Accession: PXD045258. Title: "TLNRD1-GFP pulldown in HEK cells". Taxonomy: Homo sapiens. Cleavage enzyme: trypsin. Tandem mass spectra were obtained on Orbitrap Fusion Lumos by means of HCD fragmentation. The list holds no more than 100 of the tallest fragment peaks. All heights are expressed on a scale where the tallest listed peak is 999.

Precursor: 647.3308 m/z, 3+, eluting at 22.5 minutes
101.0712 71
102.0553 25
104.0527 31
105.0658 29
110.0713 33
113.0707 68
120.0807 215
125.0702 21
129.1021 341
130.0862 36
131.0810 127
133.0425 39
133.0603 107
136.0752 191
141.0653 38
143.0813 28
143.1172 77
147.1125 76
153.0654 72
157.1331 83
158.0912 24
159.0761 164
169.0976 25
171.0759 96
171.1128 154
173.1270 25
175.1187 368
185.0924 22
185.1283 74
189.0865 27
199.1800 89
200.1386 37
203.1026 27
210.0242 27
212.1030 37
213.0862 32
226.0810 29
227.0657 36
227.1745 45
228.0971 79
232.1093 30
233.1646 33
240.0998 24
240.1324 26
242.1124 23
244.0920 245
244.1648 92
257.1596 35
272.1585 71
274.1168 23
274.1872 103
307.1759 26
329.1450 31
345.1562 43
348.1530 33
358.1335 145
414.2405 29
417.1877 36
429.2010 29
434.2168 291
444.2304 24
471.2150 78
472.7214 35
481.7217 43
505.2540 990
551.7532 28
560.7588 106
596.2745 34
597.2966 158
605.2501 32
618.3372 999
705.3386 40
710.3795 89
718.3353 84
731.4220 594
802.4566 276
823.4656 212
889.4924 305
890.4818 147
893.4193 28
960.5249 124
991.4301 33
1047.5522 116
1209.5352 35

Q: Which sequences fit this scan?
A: {"LGVKC(cam)M(ox)STSASALLAC(cam)VR": "confident"}

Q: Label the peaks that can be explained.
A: 618.34 (y(5)); 505.25 (y(4)); 731.42 (y(6)); 175.12 (y(1)); 889.49 (y(8)); 434.22 (y(3)); 802.46 (y(7)); 159.08 (SA internal); 171.11 (b(2)); 131.08 (SA-CO internal); 960.52 (y(9)); 1047.55 (y(10)); 560.76 (b(11)-H2O(2+)); 274.19 (y(2)); 171.08 (ST-H2O internal); 199.18 (LL-CO internal); 157.13 (AL-CO internal); 143.12 (a(2)); 185.13 (AL internal); 272.16 (SAL internal); 227.17 (LL internal); 481.72 (b(9)-H2O(2+)); 345.16 (LAC(cam) internal); 705.34 (b(6)); 133.04 (imm(C(cam))); 141.07 (SA-H2O internal); 417.19 (y(3)-NH3); 257.16 (y(2)-NH3); 596.27 (b(12)-H2O(2+)); 104.05 (imm(M)); 893.42 (b(8)); 189.09 (ST internal); 158.09 (y(1)-NH3)